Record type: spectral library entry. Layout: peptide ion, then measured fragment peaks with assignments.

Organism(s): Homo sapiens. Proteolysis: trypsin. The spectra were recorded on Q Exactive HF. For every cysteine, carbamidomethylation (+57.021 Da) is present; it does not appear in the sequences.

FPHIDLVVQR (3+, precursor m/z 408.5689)
143.4112 <51>
144.5553 <52>
147.1127 <54>
153.0535 <66>
157.1330 <83>
166.0608 <98>
175.1187 <469> <y1+>
180.8335 <47>
182.8443 <57>
185.1642 <61>
196.2683 <50>
197.9854 <48>
201.1260 <70>
207.1227 <66> <int PH-CO>
210.1502 <73>
223.1565 <62> <int HI-CO>
228.1368 <85>
235.1175 <330> <int PH>
251.1506 <137> <int HI>
252.2220 <47>
268.1408 <50>
286.1499 <199> <y2-NH3+>
303.1766 <409> <y2+>
364.1774 <103> <b3-H2O+>
366.1788 <244> <int HID>
373.1959 <67>
382.1844 <137> <b3+>
385.2258 <60> <y3-NH3+>
391.1526 <49>
402.2442 <999> <y3+>
463.2243 <187>
490.2950 <74> <y8++>
501.3135 <227> <y4+>
610.3010 <164> <b5+>
611.2893 <85>
614.3995 <113> <y5+>
695.3869 <119> <a6+>
723.3863 <139> <b6+>
729.4172 <105> <y6+>
842.5262 <96> <y7+>
Assignment confidence: 0.99

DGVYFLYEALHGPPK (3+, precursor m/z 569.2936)
147.1126 <317> <y1+>
166.0606 <321>
173.0545 <378> <b2+>
173.1278 <316>
175.1186 <999>
181.0972 <376>
183.1124 <404>
183.1496 <501>
184.0736 <367>
201.1227 <384>
209.0913 <384>
210.1467 <346>
211.1443 <576>
220.1071 <301>
227.1007 <388>
227.1742 <285>
233.1630 <656>
237.1338 <655>
244.1283 <279> <a3+>
244.1651 <307> <y2+>
261.1588 <294>
272.1242 <530> <b3+>
277.0567 <333>
283.1444 <884>
311.1385 <585>
312.1778 <281>
337.2112 <286>
341.2144 <465> <y3+>
343.3077 <267>
350.2173 <307>
398.2385 <595> <y4+>
425.2581 <631>
453.3367 <291>
524.3289 <458>
637.4202 <418>
719.4133 <332> <y7+>
766.4395 <317>
848.4625 <405> <y8+>
1011.5043 <503>
1124.5996 <288> <y10+>
Assignment confidence: 0.99

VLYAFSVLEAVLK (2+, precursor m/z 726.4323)
143.1182 <122>
147.1127 <168> <y1+>
159.0916 <188>
175.1184 <249>
183.1503 <146>
185.1644 <999> <a2+>
201.1232 <352>
207.1132 <265> <int YA-CO>
210.1498 <143>
213.1610 <770> <b2+>
227.1758 <114>
229.1158 <240>
235.1089 <257> <int YA>
249.1585 <139>
260.1974 <154> <y2+>
265.1183 <131>
274.1879 <213>
314.1719 <121> <int LEA>
341.2155 <119>
359.2666 <115> <y3+>
376.2328 <164>
413.2362 <123>
430.3016 <193> <y4+>
438.2672 <191>
482.2654 <178>
500.2684 <144>
559.3392 <156> <y5+>
573.3329 <161>
647.3314 <136>
672.4347 <208> <y6+>
676.4231 <133>
801.4432 <155>
858.5321 <318> <y8+>
876.5248 <237>
948.5245 <217>
1004.5729 <166>
1005.5988 <381> <y9+>
1075.6244 <207>
1076.6493 <330> <y10+>
1239.7081 <165> <y11+>
Assignment confidence: 0.99

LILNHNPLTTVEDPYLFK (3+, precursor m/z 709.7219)
147.1124 <202> <y1+>
173.1279 <234> <int TV-CO>
183.1499 <122>
185.0909 <104>
199.1806 <761> <a2+>
201.1225 <137> <int TV>
227.1743 <313> <b2+>
233.1284 <159> <int PY-CO>
252.1102 <229> <int NH>
261.1227 <277> <int PY>
294.1807 <336> <y2+>
353.2045 <158> <b6++>
365.1933 <96> <int LNH>
374.2034 <262>
376.1527 <89> <int DPY>
387.2435 <83>
387.7379 <180>
401.7339 <102> <b7++>
407.2703 <192> <y3+>
444.2749 <328>
479.2400 <308> <int LNHN>
576.2855 <109>
591.3694 <104> <b5+>
592.3149 <100>
618.2749 <85>
625.2783 <96>
661.3793 <98>
667.3874 <999> <y5+>
688.3834 <85> <b6-NH3+>
689.3664 <160>
705.4149 <794> <b6+>
706.4028 <299>
782.4014 <156> <y6+>
802.4684 <106> <b7+>
911.4535 <383> <y7+>
915.5456 <102> <b8+>
1010.5070 <126> <y8+>
1111.5605 <154> <y9+>
1212.5973 <193> <y10+>
1213.6407 <115>
Assignment confidence: 0.99